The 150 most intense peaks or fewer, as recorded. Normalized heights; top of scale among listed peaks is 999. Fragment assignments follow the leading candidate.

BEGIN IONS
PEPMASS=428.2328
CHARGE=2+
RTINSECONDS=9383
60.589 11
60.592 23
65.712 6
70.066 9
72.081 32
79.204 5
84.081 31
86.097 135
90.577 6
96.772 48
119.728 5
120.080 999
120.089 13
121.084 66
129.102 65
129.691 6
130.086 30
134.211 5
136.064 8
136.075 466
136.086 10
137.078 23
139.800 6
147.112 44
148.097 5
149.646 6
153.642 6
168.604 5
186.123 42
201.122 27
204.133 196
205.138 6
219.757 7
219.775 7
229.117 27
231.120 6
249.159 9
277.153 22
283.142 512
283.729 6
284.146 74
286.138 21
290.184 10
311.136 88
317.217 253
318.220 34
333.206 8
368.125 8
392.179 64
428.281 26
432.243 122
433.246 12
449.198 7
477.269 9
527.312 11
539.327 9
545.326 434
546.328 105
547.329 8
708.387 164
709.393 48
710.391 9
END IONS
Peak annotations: {"147.112": "y1", "204.133": "y2", "317.217": "y3", "432.243": "y4", "545.326": "y5", "708.387": "y6", "311.136": "b2", "129.102": "y1-H2O", "130.086": "y1-NH3", "186.123": "y2-H2O", "527.312": "y5-H2O", "283.142": "a2", "201.122": "internal-LD-CO", "229.117": "internal-LD", "249.159": "internal-YL-CO", "277.153": "internal-YL", "286.138": "internal-DIG", "392.179": "internal-YLD", "84.081": "immonium K-NH3", "86.097": "immonium L/I", "120.080": "immonium F", "136.075": "immonium Y", "121.084": "immonium F M+1", "137.078": "immonium Y M+1", "205.138": "y2 M+1", "284.146": "a2 M+1", "318.220": "y3 M+1", "433.246": "y4 M+1", "546.328": "y5 M+1", "547.329": "y5 M+2", "709.393": "y6 M+1", "710.391": "y6 M+2"}
Proposed peptide: FYLDIGK 70% / FYLDLGK 30%
Leucine and isoleucine cannot be told apart here.

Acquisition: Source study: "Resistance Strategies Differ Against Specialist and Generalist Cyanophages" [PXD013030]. Conditions of this sample: organism: Synechococcus; treatment: cyanophage infection. The peptides result from digestion with trypsin. Spectra were recorded on Q Exactive using HCD fragmentation.